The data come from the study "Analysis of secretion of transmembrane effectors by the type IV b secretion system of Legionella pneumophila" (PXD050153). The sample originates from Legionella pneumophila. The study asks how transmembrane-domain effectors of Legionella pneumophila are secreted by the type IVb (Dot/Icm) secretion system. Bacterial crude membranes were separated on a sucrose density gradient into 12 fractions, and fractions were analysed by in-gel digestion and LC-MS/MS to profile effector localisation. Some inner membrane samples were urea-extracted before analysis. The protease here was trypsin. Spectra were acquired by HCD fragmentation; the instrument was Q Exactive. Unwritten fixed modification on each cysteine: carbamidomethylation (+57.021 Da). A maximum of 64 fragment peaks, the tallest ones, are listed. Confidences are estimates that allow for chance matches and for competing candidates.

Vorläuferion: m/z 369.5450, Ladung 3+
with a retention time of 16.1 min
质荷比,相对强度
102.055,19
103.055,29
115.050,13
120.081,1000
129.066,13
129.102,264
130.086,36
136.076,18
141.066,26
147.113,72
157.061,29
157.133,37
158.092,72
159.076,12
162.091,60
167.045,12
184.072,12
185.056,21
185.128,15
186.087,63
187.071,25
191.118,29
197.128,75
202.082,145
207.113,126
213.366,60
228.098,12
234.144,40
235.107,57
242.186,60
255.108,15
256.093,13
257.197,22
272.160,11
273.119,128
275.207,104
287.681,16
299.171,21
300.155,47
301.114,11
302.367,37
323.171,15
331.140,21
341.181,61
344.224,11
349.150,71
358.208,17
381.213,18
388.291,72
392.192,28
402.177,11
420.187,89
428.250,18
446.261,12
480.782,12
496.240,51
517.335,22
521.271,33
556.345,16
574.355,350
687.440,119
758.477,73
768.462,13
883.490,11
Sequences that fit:
1. FSNAIGEIKK, 99%
PTMs: none | Molecular formula: C50H83N13O15 | Precursor mass error: +0.0 ppm
What each peak is:
147.113	y(1)
275.207	y(2)
388.291	y(3)
517.335	y(4)
574.355	y(5)
287.681	y(5)²⁺
687.440	y(6)
344.224	y(6)²⁺
758.477	y(7)
235.107	b(2)
349.150	b(3)
420.187	b(4)
129.102	y(1)-H2O
130.086	y(1)-NH3
257.197	y(2)-H2O
556.345	y(5)-H2O
428.250	y(8)-NH3²⁺
331.140	b(3)-H2O
402.177	b(4)-H2O
207.113	a(2)
392.192	a(4)
157.133	internal-AI-CO
158.092	internal-NA-CO
159.076	internal-GE-CO
184.072	internal-SN-H2O
185.128	internal-AI
186.087	internal-NA
187.071	internal-GE
202.082	internal-SN
242.186	internal-IK
255.108	internal-SNA-H2O
273.119	internal-SNA
299.171	internal-NAI
300.155	internal-IGE
102.055	immonium E
120.081	immonium F